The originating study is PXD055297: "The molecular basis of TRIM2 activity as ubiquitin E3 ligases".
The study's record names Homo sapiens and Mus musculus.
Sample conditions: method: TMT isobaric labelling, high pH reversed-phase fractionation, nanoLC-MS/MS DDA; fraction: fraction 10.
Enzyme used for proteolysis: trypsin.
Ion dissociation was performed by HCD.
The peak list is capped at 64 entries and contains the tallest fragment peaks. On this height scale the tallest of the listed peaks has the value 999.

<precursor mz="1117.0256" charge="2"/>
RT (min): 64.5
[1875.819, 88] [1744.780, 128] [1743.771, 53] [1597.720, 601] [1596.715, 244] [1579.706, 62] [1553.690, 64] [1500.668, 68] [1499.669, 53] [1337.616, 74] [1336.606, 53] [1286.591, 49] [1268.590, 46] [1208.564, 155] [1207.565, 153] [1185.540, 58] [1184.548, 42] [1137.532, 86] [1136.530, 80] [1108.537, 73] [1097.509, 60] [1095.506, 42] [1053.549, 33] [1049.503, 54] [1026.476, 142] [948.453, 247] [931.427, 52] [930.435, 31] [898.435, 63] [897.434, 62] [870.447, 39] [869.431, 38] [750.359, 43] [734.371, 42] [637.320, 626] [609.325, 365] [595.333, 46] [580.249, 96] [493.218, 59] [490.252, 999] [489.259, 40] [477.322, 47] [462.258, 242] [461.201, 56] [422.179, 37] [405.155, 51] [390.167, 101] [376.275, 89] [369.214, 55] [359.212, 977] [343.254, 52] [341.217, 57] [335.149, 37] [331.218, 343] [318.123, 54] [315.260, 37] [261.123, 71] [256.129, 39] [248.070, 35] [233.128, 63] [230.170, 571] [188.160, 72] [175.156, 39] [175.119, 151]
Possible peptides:
1. (+229.16)-EMFPYEASTPTGISASC(+57.02)R (high)
Modifications: a TMT 6/10/11-plex tag on the N-terminus and carbamidomethylation on C17
Precursor mass error: -1.2 ppm
Stretches of unproven order: P10-T11, G12-I13
Peak assignments:
- y1, 175.119
- whole tag, 230.170
- internal-PY-CO, 233.128
- internal-SC(+57.02), 248.070
- internal-PTG, 256.129
- internal-PY, 261.123
- y2-NH3, 318.123
- a1, 331.218
- y2, 335.149
- b1, 359.212
- internal-PTGI, 369.214
- internal-PYE, 390.167
- y3-NH3, 405.155
- y3, 422.179
- internal-PYEA, 461.201
- a2, 462.258
- b2, 490.252
- y4, 493.218
- y5, 580.249
- a3, 609.325
- b3, 637.320
- b4, 734.371
- y7, 750.359
- b5, 897.434
- b5 isotope, 898.435
- y9-H2O, 930.435
- y9-NH3, 931.427
- y9, 948.453
- b6, 1026.476
- y10, 1049.503
- b7, 1097.509
- y11, 1136.530
- y11 isotope, 1137.532
- b8, 1184.548
- y12, 1207.565
- y12 isotope, 1208.564
- y13, 1336.606
- y13 isotope, 1337.616
- y14, 1499.669
- y14 isotope, 1500.668
- y15-NH3, 1579.706
- y15, 1596.715
- y16, 1743.771